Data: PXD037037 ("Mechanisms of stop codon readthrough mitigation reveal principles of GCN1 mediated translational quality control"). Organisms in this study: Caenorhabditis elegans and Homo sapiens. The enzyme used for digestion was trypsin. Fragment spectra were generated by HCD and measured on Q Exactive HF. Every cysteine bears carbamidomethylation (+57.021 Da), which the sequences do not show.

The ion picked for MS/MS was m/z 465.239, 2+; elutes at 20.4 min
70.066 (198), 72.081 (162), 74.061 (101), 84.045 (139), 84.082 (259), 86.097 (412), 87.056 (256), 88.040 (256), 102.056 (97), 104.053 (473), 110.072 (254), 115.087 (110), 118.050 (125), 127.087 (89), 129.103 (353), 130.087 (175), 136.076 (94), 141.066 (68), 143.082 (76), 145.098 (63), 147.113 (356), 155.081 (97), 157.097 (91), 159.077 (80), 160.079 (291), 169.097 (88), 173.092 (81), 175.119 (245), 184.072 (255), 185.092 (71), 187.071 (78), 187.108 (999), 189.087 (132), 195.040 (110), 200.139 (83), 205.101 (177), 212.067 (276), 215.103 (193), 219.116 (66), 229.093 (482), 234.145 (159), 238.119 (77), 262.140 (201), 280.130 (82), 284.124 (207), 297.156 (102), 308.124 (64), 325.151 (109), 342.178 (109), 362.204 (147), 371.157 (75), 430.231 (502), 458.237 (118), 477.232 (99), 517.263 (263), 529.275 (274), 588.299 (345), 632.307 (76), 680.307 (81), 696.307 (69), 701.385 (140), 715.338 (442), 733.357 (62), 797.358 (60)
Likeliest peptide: NNLASPADK - firm, 99%
Calculated monoisotopic mass: 928.4614 Da
Explained intensity: 42%
Backbone bonds with an ion: 6 of 8
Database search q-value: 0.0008
Precursor neutral mass: 928.463 Da
Residues whose order the peaks leave open: P6-A7
Ion assignments: y1 147.113 | y2 262.140 | y4 430.231 | y5 517.263 | y6 588.299 | y7 701.385 | b2 229.093 | b3 342.178 | y1-18 129.103 | y1-17 130.087 | b2-17 212.067 | b3-17 325.151 | a1 87.056 | int(PAD) 284.124 | int(SPAD) 371.157 | imm. P 70.066 | imm. K-17 84.082 | imm. L/I 86.097 | imm. D 88.040